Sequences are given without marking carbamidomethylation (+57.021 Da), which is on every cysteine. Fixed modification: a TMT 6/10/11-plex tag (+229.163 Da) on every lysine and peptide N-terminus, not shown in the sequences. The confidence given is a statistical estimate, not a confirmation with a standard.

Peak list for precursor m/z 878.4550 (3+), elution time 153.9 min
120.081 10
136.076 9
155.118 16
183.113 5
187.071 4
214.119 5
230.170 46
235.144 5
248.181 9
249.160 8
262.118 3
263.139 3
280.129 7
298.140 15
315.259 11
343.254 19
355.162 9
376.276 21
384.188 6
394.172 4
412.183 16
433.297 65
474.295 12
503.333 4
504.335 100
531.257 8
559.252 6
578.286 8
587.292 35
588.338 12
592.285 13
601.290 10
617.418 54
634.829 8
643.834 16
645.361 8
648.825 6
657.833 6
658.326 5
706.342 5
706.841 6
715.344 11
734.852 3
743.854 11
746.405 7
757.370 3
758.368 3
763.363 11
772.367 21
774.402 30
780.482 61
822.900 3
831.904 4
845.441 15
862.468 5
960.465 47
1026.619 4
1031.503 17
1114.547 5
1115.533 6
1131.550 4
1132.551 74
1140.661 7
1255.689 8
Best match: IMNGEADAM(+15.99)SLDGGFVYIAGK 90%
Molecular formula: C110[13C]8H187N25[15N]2O36S2; Monoisotopic mass: 2632.3283 Da; Error: +5.7 ppm; Matched intensity: 60%; Bond coverage: 16 of 20; Source protein: Serotransferrin (TF, P02787); Protein's organism: Homo sapiens; Observed mass: 2632.343 Da
Explained peaks: y3+ at 504.335, y2+ at 433.297, y5+ at 780.482, y4+ at 617.418, b7+ at 960.465, cleaved tag at 230.170, b5+ at 774.402, y1+ at 376.276, b1+ at 343.254, b8+ at 1031.503, b6+ at 845.441, b3+ at 588.338, b2+ at 474.295, a1+ at 315.259, F immonium at 120.081, Y immonium at 136.076, b4+ at 645.361, y10+ at 1255.689, a5+ at 746.405, y9+ at 1140.661, b9-CH4SO+ at 1114.547, internal VY-CO at 235.144, internal GE at 187.071, y7+ at 1026.619, internal GGF at 262.118, internal VY at 263.139, b5-NH3+ at 757.370

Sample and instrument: The sample analysed here came from Homo sapiens. The sample: material: lung tissue; clinical group: never-smoker lung adenocarcinoma without EGFR or ALK alteration; extract: tryptic peptides, high-pH reversed-phase fraction, global proteome; fraction: 3. The protease here was trypsin. Mass spectrometer: Q Exactive. Fragmentation method: HCD.